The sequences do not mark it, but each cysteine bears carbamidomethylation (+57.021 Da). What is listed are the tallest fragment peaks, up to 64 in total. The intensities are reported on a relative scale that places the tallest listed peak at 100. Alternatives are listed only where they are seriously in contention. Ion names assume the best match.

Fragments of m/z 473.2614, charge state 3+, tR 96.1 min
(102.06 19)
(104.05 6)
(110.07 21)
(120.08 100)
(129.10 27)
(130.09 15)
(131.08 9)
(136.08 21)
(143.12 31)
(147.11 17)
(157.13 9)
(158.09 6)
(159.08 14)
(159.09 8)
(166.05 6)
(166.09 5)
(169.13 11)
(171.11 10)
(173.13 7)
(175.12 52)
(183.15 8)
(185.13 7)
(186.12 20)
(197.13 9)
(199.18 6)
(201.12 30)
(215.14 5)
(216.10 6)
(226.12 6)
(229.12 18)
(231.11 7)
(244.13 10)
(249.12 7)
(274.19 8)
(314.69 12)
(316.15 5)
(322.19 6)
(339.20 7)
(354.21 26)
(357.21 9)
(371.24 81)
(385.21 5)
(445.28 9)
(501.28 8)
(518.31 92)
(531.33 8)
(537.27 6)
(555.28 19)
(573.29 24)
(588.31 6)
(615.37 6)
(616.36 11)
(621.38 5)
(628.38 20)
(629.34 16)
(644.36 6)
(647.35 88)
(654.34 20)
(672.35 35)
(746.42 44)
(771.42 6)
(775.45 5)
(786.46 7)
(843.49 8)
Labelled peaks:
175.12 → y1 +R
274.19 → y2 +V
371.24 → y3 +P
186.12 → y3^2
518.31 → y4 +F
647.35 → y5 +E
746.42 → y6 +V
244.13 → b2 +DK
357.21 → b3 +L
573.29 → b5 +DT
672.35 → b6 +V
771.42 → b7 +V
158.09 → y1-NH3
354.21 → y3-NH3
501.28 → y4-NH3
629.34 → y5-H2O
226.12 → b2-H2O
339.20 → b3-H2O
555.28 → b5-H2O
654.34 → b6-H2O
644.36 → a6
169.13 → int. PV-CO
173.13 → int. TV-CO
197.13 → int. PV
201.12 → int. TV
229.12 → int. LD
316.15 → int. DTV
102.06 → imm E
120.08 → imm F
Sequence: DKLDTVVEFPVR
Est. probability: 99%
Also possible: -
Formula: C64H104N16O20; Calculated mass: 1416.7613 Da; Bond coverage: 9 of 11; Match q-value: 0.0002; Species: Mus musculus; Measured neutral mass: 1416.762 Da

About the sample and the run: Sample source (organism): Mus musculus. Sample details: material: whole brain; genotype: microglia-specific Grb2 knockout (Cx3cr1-Cre Grb2 fl/fl); health: hydrocephalus. Digestion enzyme: trypsin. Spectra were acquired by HCD fragmentation; the instrument was Q Exactive Plus.